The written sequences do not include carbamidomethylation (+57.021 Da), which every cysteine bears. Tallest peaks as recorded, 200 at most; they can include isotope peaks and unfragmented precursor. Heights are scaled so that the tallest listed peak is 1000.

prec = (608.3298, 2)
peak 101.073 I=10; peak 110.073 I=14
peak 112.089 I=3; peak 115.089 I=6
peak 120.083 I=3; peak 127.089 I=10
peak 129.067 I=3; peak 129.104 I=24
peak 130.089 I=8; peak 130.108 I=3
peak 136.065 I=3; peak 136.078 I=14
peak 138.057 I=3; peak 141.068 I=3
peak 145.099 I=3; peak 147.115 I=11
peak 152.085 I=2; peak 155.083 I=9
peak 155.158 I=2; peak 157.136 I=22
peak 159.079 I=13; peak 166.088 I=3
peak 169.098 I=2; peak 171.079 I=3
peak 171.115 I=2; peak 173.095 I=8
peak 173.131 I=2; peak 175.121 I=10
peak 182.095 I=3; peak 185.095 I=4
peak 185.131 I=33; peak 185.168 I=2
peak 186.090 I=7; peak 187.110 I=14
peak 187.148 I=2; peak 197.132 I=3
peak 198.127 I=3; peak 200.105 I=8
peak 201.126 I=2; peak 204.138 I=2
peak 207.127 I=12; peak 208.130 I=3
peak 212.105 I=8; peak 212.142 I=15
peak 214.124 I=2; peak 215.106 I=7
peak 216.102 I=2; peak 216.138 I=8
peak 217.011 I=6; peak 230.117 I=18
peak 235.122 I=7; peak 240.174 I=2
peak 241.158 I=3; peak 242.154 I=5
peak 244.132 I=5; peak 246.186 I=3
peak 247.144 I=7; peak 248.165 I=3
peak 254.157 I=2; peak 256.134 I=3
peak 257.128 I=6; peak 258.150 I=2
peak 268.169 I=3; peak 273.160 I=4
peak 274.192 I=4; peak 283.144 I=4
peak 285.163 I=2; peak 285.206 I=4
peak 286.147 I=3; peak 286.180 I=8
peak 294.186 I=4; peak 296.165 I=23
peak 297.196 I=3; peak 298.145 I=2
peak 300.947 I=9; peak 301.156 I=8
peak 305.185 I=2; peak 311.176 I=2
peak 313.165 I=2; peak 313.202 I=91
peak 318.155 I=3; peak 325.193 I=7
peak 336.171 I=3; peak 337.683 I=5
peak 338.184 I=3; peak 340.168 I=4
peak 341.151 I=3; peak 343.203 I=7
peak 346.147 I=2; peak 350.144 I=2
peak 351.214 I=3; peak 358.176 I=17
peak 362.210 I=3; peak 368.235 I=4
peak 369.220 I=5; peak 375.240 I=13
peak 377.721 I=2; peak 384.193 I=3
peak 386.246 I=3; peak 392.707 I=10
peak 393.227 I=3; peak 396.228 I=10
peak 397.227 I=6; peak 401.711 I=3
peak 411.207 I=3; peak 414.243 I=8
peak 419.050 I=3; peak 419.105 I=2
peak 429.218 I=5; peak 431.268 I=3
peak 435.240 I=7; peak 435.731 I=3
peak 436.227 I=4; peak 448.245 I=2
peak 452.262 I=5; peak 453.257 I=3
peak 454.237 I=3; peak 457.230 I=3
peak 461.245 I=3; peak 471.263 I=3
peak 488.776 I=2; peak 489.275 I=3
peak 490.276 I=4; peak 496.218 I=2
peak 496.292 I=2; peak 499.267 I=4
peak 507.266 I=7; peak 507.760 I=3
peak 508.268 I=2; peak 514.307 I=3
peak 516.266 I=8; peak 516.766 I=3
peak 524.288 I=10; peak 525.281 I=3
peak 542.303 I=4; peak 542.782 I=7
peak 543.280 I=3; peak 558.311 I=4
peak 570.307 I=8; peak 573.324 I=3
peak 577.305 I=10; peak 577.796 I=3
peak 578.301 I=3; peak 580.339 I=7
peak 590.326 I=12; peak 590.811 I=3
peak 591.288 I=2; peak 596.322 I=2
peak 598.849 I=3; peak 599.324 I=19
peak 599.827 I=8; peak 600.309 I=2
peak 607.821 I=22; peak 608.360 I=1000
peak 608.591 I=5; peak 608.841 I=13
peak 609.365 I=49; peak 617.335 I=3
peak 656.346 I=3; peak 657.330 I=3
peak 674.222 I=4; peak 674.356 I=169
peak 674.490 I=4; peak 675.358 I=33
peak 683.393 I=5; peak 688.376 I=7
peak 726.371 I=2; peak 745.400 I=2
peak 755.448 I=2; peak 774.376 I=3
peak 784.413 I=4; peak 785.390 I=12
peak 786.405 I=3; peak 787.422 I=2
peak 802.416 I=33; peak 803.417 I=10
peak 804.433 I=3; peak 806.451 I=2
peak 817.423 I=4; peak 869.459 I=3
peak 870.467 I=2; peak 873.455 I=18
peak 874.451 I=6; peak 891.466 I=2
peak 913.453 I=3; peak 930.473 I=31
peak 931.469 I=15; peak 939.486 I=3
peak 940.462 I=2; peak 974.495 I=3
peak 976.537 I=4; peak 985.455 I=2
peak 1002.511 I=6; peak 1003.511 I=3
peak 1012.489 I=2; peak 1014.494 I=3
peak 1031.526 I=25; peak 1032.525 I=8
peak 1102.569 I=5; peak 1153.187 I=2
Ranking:
* LATGAQPSDTVR: 0.99
Chemical formula: C50H86N16O19
Monoisotopic mass: 1214.6255 Da
Precursor error: +16.1 ppm
Explained intensity: 30%
Bonds covered: 11 of 11
From protein: Small ribosomal subunit protein bS16 (rpsP, A0A2R8A0L3)
Residues: 60-71
Neutral mass: 1214.645 Da
Residues the ladder does not order: none
Labelled peaks: 101.073 = Q immonium; 112.089 = R-NH3 immonium; 129.067 = int(GA); 141.068 = int(TG-H2O); 145.099 = int(AT-CO); 155.083 = int(AT-H2O); 157.136 = a2+; 159.079 = int(TG); 173.095 = int(AT); 173.131 = int(TV-CO); 175.121 = y1+; 185.095 = int(PS); 185.131 = b2+; 200.105 = int(AQ); 201.126 = int(TV); 212.105 = int(ATG-H2O); 230.117 = int(ATG); 257.128 = int(GAQ); 268.169 = b3-H2O+; 274.192 = y2+; 286.180 = b3+; 301.156 = int(ATGA); 325.193 = b4-H2O+; 337.683 = y6++; 338.184 = y6++ isotope; 343.203 = b4+; 358.176 = int(TGAQ); 375.240 = y3+; 384.193 = int(AQPS); 386.246 = a5+; 392.707 = y7-H2O++; 396.228 = b5-H2O+; 401.711 = y7++; 414.243 = b5+; 457.230 = y9-NH3++; 490.276 = y4+; 507.266 = y10-H2O++; 507.760 = y10-NH3++; 514.307 = a6+; 516.266 = y10++; 516.766 = y10++ isotope; 524.288 = b6-H2O+; 525.281 = b6-NH3+; 542.303 = b6+; 542.782 = y11-H2O++; 543.280 = y11-H2O++ isotope; 577.305 = y5+; 599.324 = p-H2O++; 599.827 = p-H2O++ isotope; 656.346 = y6-H2O+; 657.330 = y6-NH3+; 674.356 = y6+; 675.358 = y6+ isotope; 784.413 = y7-H2O+; 785.390 = y7-NH3+; 802.416 = y7+; 803.417 = y7+ isotope; 873.455 = y8+; 874.451 = y8+ isotope; 913.453 = y9-NH3+; 930.473 = y9+; 931.469 = y9+ isotope; 1014.494 = y10-NH3+; 1031.526 = y10+; 1032.525 = y10+ isotope; 1102.569 = y11+

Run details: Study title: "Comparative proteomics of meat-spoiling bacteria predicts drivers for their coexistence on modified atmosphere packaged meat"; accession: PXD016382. Sample details: material: bacterial cells; medium: meat simulation medium; time: exponential growth phase. Digestion: trypsin. Instrument: Q Exactive HF-X; fragmentation: HCD.